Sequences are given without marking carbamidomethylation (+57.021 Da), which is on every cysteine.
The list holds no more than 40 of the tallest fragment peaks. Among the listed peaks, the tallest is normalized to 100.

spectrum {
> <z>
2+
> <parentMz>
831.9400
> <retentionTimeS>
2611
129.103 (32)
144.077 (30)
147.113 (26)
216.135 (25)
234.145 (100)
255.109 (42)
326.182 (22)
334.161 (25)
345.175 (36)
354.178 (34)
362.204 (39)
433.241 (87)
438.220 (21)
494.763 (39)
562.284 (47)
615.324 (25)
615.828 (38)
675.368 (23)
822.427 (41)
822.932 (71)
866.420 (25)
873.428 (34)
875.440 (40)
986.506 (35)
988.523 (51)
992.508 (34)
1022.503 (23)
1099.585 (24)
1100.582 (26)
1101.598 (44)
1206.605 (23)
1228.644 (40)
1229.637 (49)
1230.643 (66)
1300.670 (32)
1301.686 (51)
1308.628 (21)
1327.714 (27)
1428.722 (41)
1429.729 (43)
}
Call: (+42.01)-HRPEALELLEAQSK
Probability correct: 0.80
Runners-up: (+42.01)-HREPALELLEAQSK [0.05]
Measured neutral mass: 1661.865 Da
Marked peaks for the first candidate: 129.103 = y1-18; 147.113 = y1; 216.135 = y2-18; 234.145 = y2; 345.175 = y3-17; 362.204 = y3; 433.241 = y4; 438.220 = b7^2; 494.763 = b8^2; 615.828 = b10^2; 675.368 = y6; 822.932 = parent-18^2; 875.440 = b7; 988.523 = b8; 1101.598 = b9; 1230.643 = b10; 1301.686 = b11; 1327.714 = y12; 1429.729 = b12

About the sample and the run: In terms of species, the sample is from Homo sapiens. Digestion: trypsin. The spectra were recorded with HCD fragmentation.